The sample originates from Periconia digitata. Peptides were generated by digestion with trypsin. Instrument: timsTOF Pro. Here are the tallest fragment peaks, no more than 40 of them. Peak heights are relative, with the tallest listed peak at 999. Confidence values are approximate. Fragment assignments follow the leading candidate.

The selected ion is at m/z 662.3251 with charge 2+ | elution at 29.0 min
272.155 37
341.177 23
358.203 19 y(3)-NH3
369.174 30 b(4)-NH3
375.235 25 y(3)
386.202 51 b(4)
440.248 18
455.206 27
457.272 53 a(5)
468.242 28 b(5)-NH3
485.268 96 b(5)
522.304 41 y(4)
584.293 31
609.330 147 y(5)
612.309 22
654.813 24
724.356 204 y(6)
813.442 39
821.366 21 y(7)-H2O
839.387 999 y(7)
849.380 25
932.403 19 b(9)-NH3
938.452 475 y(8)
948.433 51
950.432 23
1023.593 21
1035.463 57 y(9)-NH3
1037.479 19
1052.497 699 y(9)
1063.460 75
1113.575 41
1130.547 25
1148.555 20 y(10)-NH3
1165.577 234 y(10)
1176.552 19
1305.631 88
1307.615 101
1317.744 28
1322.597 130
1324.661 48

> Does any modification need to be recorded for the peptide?
No, none to report.

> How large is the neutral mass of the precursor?
1322.636 Da = 2 × (m/z − 1.00728).

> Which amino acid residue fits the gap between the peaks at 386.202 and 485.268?
Spacing 99.066 -> valine (V), residue mass 99.068.

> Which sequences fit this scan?
SAINVDDSFSIR
Probability: 99%